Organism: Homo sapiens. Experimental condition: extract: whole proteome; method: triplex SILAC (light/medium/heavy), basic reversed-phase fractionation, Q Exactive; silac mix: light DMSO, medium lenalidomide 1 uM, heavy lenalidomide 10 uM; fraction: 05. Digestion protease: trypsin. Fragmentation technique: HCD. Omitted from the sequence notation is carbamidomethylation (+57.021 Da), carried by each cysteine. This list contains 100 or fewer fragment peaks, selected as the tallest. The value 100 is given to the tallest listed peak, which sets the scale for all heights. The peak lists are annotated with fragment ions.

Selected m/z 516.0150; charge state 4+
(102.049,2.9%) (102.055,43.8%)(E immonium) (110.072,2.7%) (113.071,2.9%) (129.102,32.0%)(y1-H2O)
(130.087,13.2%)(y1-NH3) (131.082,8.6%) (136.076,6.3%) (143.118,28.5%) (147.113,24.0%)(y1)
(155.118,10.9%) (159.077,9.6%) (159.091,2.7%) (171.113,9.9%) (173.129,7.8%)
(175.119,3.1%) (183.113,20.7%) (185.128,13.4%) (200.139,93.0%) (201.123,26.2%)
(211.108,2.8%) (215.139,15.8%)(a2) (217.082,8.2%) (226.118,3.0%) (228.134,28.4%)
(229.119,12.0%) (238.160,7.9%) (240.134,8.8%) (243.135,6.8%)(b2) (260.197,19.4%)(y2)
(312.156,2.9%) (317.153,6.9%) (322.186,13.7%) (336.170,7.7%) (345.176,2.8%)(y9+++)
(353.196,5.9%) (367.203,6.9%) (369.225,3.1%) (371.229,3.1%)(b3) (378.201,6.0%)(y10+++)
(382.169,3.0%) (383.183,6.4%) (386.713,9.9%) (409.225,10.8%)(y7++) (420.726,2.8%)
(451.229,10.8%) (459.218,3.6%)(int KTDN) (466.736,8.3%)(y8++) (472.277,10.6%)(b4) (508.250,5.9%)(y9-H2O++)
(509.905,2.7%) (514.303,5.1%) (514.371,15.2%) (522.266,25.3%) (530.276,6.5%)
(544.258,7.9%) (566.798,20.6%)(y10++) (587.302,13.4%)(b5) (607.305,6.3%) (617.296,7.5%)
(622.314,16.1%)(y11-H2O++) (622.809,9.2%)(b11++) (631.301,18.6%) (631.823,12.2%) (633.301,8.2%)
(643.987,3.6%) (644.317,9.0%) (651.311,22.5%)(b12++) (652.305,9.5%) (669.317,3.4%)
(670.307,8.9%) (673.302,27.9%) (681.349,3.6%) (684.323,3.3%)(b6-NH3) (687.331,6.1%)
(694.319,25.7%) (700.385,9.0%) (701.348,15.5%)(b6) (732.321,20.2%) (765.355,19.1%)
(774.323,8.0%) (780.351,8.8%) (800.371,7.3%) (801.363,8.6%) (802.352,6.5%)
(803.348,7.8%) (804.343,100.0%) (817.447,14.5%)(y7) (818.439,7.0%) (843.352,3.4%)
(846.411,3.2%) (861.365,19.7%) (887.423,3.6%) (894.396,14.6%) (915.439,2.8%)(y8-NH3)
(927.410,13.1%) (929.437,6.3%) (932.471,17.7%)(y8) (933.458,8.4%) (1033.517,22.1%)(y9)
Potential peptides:
1. IEKTDNVEVTDGENKEIK (0.99)
Mods: none; Formula: C86H145N23O35; Theoretical neutral mass: 2060.0273 Da; Precursor mass error: +1.7 ppm; Matched intensity: 29%; Protein match: PHD finger protein 3 (PHF3, Q92576); Taxon: Homo sapiens; Observed mass: 2060.031 Da; Residues the ladder does not order: I1-E2, V7-E8, E13-E16